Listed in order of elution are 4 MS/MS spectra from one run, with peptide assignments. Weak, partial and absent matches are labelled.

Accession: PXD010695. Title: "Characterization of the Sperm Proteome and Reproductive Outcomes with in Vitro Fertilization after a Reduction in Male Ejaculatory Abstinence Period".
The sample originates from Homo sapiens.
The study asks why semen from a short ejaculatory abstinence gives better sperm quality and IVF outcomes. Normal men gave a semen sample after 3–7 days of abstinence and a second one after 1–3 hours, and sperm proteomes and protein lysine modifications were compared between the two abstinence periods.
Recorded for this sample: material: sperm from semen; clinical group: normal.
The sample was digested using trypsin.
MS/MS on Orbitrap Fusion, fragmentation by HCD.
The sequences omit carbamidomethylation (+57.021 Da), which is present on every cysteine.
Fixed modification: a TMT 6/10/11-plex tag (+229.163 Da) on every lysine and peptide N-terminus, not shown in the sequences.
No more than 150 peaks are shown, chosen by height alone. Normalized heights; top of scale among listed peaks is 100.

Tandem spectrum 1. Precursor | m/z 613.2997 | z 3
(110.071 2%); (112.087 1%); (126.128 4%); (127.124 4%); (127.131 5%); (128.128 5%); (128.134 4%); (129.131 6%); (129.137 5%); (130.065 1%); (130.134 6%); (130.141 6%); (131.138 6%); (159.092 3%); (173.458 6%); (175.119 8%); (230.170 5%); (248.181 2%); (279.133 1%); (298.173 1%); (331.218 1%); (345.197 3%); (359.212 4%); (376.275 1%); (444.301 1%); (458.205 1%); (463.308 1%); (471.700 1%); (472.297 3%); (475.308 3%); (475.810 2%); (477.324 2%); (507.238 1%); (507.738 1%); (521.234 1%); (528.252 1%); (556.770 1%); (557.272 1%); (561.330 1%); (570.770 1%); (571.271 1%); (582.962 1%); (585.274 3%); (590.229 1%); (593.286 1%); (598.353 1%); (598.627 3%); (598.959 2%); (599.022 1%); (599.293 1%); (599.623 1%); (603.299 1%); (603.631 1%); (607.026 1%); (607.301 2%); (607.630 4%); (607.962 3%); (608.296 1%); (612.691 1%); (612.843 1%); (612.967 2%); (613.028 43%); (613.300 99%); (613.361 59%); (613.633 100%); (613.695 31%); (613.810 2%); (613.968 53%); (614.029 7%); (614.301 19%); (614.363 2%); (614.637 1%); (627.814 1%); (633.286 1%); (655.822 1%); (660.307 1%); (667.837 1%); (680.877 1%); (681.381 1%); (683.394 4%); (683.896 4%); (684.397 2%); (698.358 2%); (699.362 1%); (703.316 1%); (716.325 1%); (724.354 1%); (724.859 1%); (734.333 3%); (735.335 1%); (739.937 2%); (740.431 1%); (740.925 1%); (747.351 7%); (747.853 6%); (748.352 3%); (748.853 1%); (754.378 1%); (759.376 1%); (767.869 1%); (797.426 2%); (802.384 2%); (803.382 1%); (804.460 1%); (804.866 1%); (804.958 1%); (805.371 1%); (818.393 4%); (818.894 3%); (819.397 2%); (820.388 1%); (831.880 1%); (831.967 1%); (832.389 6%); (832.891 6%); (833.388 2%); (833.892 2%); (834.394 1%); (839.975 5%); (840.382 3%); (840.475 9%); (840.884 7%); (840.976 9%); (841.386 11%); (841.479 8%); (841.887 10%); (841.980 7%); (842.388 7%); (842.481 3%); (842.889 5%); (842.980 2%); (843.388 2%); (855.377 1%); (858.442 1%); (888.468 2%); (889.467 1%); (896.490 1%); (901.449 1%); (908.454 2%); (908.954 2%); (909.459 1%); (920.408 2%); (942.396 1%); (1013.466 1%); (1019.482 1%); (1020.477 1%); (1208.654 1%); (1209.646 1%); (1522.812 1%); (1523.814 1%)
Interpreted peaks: -
Putative peptide: no reliable match

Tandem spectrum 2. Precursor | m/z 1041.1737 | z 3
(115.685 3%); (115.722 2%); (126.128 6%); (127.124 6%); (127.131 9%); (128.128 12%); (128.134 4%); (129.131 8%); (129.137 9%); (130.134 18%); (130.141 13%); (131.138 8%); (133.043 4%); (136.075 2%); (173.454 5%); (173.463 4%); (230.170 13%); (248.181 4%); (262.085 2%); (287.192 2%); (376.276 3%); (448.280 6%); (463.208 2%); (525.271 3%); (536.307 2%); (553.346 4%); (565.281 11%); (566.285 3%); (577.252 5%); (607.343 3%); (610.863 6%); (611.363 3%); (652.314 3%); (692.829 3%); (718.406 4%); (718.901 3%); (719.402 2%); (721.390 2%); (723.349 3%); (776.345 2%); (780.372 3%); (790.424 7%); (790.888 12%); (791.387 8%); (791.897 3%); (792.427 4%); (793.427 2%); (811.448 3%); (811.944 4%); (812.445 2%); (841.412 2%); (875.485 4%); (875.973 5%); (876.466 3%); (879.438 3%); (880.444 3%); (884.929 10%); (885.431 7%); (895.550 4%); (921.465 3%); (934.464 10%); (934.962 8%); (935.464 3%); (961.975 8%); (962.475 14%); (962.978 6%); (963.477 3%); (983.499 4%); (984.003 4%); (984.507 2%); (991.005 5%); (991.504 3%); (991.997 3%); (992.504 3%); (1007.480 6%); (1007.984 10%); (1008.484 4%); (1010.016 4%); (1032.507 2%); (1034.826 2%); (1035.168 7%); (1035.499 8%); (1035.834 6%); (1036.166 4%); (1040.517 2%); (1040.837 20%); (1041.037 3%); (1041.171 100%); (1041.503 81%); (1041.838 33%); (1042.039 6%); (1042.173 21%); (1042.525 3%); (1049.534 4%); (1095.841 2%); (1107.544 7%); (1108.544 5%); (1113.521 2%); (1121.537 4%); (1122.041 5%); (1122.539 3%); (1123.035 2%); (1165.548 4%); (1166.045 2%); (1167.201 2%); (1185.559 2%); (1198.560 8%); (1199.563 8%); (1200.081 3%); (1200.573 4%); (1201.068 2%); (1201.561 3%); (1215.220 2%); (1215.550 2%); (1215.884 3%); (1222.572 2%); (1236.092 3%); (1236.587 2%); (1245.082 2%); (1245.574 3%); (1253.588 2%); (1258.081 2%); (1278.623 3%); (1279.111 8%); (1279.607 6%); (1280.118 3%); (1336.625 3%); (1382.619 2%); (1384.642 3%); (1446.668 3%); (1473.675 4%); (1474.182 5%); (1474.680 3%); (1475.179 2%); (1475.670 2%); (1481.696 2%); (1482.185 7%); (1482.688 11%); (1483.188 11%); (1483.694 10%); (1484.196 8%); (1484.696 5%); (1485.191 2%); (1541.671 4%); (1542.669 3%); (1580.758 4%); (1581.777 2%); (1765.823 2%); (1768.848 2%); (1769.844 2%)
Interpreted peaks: 376.28 y1, 536.31 y2, 607.34 y3, 721.39 y4, 792.43 y5, 921.47 y6, 1107.54 y7, 1222.57 y8, 790.42 y9++, 961.98 y13++, 1121.54 y16++, 1278.62 y20++, 287.19 b1, 565.28 b3, 652.31 b4, 723.35 b5, 780.37 b6, 879.44 b7, 1198.56 b10, 1541.67 b14, 1007.48 b16++, 1034.83 parent-H2O+++, 1035.17 parent-NH3+++, 1040.84 parent+++, 133.04 immonium C(cam), 136.08 immonium Y, 230.17 whole tag, 126.13 tag reporter, 127.12 tag reporter, 127.13 tag reporter, 128.13 tag reporter, 128.13 tag reporter, 129.13 tag reporter, 129.14 tag reporter, 130.13 tag reporter, 130.14 tag reporter, 131.14 tag reporter, 566.29 b3 isotope, 793.43 y5 isotope, 880.44 b7 isotope, 962.48 y13++ isotope, 962.98 y13++ 2nd isotope, 963.48 y13++ 3rd isotope, 1007.98 b16++ isotope, 1008.48 b16++ 2nd isotope, 1035.50 parent-NH3+++ isotope, 1035.83 parent-NH3+++ 2nd isotope, 1036.17 parent-NH3+++ 3rd isotope, 1041.17 parent+++ isotope, 1041.50 parent+++ 2nd isotope, 1041.84 parent+++ 3rd isotope, 1108.54 y7 isotope, 1122.04 y16++ isotope, 1122.54 y16++ 2nd isotope, 1123.04 y16++ 3rd isotope, 1199.56 b10 isotope, 1200.57 b10 2nd isotope, 1542.67 b14 isotope
Putative peptide: GYDSAGVGFDGGNDKDWEANACK isolated at M+1 (85%) / GYDSAGVGFDGGN[+0.9840]DKDWEANACK (5%)
Share of listed intensity explained: 59%
Backbone bonds with an ion: 16 of 22

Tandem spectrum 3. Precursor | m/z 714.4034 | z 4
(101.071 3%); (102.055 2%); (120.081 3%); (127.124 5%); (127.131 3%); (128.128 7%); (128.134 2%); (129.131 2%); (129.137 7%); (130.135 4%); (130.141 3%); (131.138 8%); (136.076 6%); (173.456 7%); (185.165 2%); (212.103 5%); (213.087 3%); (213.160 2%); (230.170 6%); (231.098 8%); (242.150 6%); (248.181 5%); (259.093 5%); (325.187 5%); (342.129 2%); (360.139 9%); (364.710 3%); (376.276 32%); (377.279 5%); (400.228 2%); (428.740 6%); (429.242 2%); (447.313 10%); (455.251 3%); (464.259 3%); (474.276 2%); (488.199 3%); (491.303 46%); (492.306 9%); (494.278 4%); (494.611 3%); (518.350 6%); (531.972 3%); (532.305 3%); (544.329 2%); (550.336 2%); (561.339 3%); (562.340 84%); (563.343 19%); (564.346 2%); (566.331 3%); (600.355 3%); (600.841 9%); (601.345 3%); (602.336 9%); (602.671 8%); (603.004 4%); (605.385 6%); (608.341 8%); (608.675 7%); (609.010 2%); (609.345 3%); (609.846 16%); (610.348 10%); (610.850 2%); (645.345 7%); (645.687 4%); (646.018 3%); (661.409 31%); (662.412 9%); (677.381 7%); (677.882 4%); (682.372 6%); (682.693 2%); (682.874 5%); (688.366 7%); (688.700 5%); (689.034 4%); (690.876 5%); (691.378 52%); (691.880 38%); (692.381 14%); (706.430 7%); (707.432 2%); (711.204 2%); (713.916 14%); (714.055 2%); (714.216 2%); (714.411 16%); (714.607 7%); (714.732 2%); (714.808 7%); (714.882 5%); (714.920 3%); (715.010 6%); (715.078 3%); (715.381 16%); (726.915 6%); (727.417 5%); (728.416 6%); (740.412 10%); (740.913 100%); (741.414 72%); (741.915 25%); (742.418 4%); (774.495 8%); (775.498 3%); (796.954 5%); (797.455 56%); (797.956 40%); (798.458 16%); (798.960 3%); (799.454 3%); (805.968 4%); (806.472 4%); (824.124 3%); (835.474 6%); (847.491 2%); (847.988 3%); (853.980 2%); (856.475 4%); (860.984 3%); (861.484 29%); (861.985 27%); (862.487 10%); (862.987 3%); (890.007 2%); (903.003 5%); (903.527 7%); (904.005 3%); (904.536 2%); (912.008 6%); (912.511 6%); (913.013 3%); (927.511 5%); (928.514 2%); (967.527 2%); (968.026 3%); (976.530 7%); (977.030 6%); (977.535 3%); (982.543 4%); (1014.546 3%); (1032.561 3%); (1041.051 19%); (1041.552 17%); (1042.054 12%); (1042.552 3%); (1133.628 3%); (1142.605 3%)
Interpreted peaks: 376.28 y1, 491.30 y2, 562.34 y3, 661.41 y4, 774.50 y5, 1133.63 y8, 566.33 b7++, 609.85 b8++, 691.38 b9++, 740.91 b10++, 797.46 b11++, 861.48 b12++, 912.01 b13++, 976.53 b14++, 1041.05 b15++, 474.28 y2-NH3, 544.33 y3-H2O, 728.42 y11-H2O++, 600.84 b8-H2O++, 682.37 b9-H2O++, 903.00 b13-H2O++, 967.53 b14-H2O++, 185.17 int VL-CO, 213.09 int TE-H2O, 213.16 int VL, 231.10 int TE, 242.15 int LQ, 259.09 int EE, 342.13 int TEE-H2O, 360.14 int TEE, 488.20 int QTEE, 101.07 immonium Q, 102.06 immonium E, 136.08 immonium Y, 230.17 whole tag, 127.12 tag reporter, 127.13 tag reporter, 128.13 tag reporter, 128.13 tag reporter, 129.13 tag reporter, 129.14 tag reporter, 130.14 tag reporter, 130.14 tag reporter, 131.14 tag reporter, 377.28 y1 isotope, 492.31 y2 isotope, 563.34 y3 isotope, 564.35 y3 2nd isotope, 601.35 b8-H2O++ isotope, 610.35 b8++ isotope, 610.85 b8++ 2nd isotope, 662.41 y4 isotope, 682.87 b9-H2O++ isotope, 691.88 b9++ isotope, 692.38 b9++ 2nd isotope, 741.41 b10++ isotope, 741.92 b10++ 2nd isotope, 742.42 b10++ 3rd isotope, 775.50 y5 isotope, 797.96 b11++ isotope, 798.46 b11++ 2nd isotope, 798.96 b11++ 3rd isotope, 861.99 b12++ isotope, 862.49 b12++ 2nd isotope, 862.99 b12++ 3rd isotope, 912.51 b13++ isotope, 913.01 b13++ 2nd isotope, 968.03 b14-H2O++ isotope, 977.03 b14++ isotope, 977.54 b14++ 2nd isotope, 1041.55 b15++ isotope, 1042.05 b15++ 2nd isotope, 1042.55 b15++ 3rd isotope
Putative peptide: KQGGSQSSYVLQTEELVAN[+0.9840]K (99%)
Share of listed intensity explained: 73%
Backbone bonds with an ion: 13 of 19

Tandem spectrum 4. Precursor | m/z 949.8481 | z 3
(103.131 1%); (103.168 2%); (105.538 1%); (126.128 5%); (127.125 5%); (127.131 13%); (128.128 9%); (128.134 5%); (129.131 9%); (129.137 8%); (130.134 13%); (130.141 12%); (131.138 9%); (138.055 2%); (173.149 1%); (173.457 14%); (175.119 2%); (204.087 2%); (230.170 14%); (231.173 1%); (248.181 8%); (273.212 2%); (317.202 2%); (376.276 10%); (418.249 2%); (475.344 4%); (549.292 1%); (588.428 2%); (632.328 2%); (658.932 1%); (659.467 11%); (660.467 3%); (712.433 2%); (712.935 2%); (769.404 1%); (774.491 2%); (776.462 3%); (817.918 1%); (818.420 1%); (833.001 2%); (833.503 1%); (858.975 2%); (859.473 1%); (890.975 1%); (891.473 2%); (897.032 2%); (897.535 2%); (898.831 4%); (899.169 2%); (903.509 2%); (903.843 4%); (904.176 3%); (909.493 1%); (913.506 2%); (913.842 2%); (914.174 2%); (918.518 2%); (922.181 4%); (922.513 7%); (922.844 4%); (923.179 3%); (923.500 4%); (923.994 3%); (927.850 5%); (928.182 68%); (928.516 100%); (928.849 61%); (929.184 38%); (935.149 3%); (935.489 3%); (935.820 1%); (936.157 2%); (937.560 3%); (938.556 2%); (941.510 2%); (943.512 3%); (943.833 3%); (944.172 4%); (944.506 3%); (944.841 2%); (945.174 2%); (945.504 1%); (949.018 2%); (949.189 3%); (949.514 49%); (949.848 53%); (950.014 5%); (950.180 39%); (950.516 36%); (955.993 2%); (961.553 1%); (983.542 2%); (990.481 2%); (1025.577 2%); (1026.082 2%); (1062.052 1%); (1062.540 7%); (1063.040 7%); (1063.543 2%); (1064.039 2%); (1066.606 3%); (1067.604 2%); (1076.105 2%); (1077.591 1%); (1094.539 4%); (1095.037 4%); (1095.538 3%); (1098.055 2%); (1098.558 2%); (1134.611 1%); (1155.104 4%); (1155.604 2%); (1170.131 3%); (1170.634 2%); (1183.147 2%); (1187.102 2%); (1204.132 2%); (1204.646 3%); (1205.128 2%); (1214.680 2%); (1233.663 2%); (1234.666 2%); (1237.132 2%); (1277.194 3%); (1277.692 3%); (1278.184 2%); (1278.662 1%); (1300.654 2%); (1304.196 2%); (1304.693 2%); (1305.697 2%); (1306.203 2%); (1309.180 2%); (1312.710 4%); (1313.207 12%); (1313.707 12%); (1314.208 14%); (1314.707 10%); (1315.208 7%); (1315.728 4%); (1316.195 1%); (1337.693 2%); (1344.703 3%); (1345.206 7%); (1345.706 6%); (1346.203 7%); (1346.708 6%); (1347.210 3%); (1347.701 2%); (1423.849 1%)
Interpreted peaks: 376.28 y1, 475.34 y2, 588.43 y3, 659.47 y4, 774.49 y5, 937.56 y6, 1066.61 y7, 1423.85 y8, 712.43 y8++, 776.46 y9++, 833.00 y10++, 897.03 y11++, 961.55 y12++, 1025.58 y13++, 1076.11 y14++, 317.20 b1, 418.25 b2, 549.29 b3, 890.98 b11++, 1094.54 b14++, 632.33 b4-CH4SO, 990.48 b7-CH4SO, 928.18 parent-CH4SO+++, 943.51 parent-H2O+++, 943.83 parent-NH3+++, 949.51 parent+++, 230.17 whole tag, 126.13 tag reporter, 127.13 tag reporter, 127.13 tag reporter, 128.13 tag reporter, 128.13 tag reporter, 129.13 tag reporter, 129.14 tag reporter, 130.13 tag reporter, 130.14 tag reporter, 131.14 tag reporter, 231.17 whole tag isotope, 660.47 y4 isotope, 712.94 y8++ isotope, 833.50 y10++ isotope, 891.47 b11++ isotope, 897.54 y11++ isotope, 928.52 parent-CH4SO+++ isotope, 928.85 parent-CH4SO+++ 2nd isotope, 929.18 parent-CH4SO+++ 3rd isotope, 938.56 y6 isotope, 944.17 parent-NH3+++ isotope, 944.51 parent-NH3+++ 2nd isotope, 944.84 parent-NH3+++ 3rd isotope, 949.85 parent+++ isotope, 950.18 parent+++ 2nd isotope, 950.52 parent+++ 3rd isotope, 1026.08 y13++ isotope, 1067.60 y7 isotope, 1095.04 b14++ isotope, 1095.54 b14++ 2nd isotope
Putative peptide: STMM[+15.9949]TQEQIQKEYDALVK isolated at M+1 (95%)
Share of listed intensity explained: 68%
Backbone bonds with an ion: 17 of 17